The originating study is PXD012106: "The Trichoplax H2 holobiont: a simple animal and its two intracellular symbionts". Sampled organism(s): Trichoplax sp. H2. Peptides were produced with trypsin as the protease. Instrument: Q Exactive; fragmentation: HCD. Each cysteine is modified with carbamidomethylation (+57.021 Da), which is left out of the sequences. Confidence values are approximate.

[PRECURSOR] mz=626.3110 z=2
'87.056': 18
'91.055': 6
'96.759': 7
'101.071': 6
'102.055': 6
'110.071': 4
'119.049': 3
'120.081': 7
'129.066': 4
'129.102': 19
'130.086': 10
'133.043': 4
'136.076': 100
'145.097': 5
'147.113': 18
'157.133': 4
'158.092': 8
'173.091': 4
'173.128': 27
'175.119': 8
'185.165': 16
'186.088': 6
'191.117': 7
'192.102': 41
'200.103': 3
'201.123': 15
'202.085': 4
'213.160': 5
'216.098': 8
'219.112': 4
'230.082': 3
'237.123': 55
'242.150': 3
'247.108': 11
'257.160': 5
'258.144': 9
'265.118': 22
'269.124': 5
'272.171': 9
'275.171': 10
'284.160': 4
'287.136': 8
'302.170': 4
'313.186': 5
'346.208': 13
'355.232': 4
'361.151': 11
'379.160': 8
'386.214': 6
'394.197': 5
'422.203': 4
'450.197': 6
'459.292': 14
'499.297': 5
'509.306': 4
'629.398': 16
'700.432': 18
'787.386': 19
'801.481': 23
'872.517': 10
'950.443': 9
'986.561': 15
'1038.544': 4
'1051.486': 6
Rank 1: SLTYCQINPR (99%)
Modifications: only the fixed ones
Chemical formula: C53H86N16O17S
Calculated monoisotopic mass: 1250.6078 Da
Matched intensity: 34%
Cleavages seen: 7 of 9
Measured neutral mass: 1250.607 Da
Fragment matches:
'87.056': 18 = imm(N)
'91.055': 6 = none
'96.759': 7 = none
'101.071': 6 = imm(Q)
'102.055': 6 = none
'110.071': 4 = none
'119.049': 3 = none
'120.081': 7 = none
'129.066': 4 = none
'129.102': 19 = none
'130.086': 10 = none
'133.043': 4 = imm(C(cam))
'136.076': 100 = imm(Y)
'145.097': 5 = none
'147.113': 18 = none
'157.133': 4 = none
'158.092': 8 = y1-NH3+
'173.091': 4 = none
'173.128': 27 = a2+
'175.119': 8 = y1+
'185.165': 16 = none
'186.088': 6 = none
'191.117': 7 = none
'192.102': 41 = none
'200.103': 3 = none
'201.123': 15 = b2+
'202.085': 4 = none
'213.160': 5 = none
'216.098': 8 = none
'219.112': 4 = none
'230.082': 3 = none
'237.123': 55 = none
'242.150': 3 = none
'247.108': 11 = none
'257.160': 5 = none
'258.144': 9 = none
'265.118': 22 = none
'269.124': 5 = none
'272.171': 9 = y2+
'275.171': 10 = none
'284.160': 4 = b3-H2O+
'287.136': 8 = none
'302.170': 4 = b3+
'313.186': 5 = none
'346.208': 13 = none
'355.232': 4 = none
'361.151': 11 = none
'379.160': 8 = none
'386.214': 6 = y3+
'394.197': 5 = y6++
'422.203': 4 = none
'450.197': 6 = none
'459.292': 14 = none
'499.297': 5 = y4+
'509.306': 4 = none
'629.398': 16 = none
'700.432': 18 = none
'787.386': 19 = y6+
'801.481': 23 = none
'872.517': 10 = none
'950.443': 9 = y7+
'986.561': 15 = none
'1038.544': 4 = none
'1051.486': 6 = none
Likely also present: YTNATAGILAQK/2 at m/z 625.84, with y1+ (147.11), b2+ (265.12), y2+ (275.17), y3+ (346.21), b3+ (379.16), b4+ (450.20), y4+ (459.29), y6+ (629.40), y7+ (700.43), y8+ (801.48), y9+ (872.52), y10+ (986.56)